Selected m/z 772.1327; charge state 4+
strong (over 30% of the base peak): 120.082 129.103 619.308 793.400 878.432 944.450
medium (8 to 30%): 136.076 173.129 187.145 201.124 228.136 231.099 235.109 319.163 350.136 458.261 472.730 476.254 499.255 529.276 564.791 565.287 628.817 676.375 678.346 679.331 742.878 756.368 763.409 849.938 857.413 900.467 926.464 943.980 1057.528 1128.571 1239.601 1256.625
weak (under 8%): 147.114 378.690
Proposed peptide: SLKEAFSN(deam)FSSSTLTEVQAISTHGGSVGDK, probability 99%
Formula: C132H209N35O50; Calculated mass: 3084.4888 Da; Precursor mass error: +4.2 ppm; Bonds covered: 20 of 29; Neutral mass: 3084.502 Da; Stretches of unproven order: S1-L2, K3-E4, A5-F6, F9-S11, G24-V27, G28-D29
Fragment assignments:
  120.082 imm(F)
  129.103 y1-H2O
  147.114 y1
  173.129 a2
  201.124 b2
  228.136 internal VQ
  231.099 internal TE
  235.109 internal FS
  319.163 y3
  350.136 internal FSN(deam)
  378.690 y8++
  458.261 b4
  472.730 y10++
  476.254 internal KEAF
  529.276 y11++
  564.791 y12++
  619.308 y7
  628.817 y13++
  676.375 b6
  678.346 y14++
  742.878 y15++
  756.368 y8
  763.409 b7
  793.400 y16++
  849.938 y17++
  857.413 y9
  878.432 b8
  900.467 y18++
  943.980 y19++
  944.450 y10
  1057.528 y11
  1128.571 y12
  1239.601 y13-NH3
  1256.625 y13

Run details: The sample under study is from Homo sapiens. Digestion of the proteins employed trypsin. Fragmentation technique: HCD.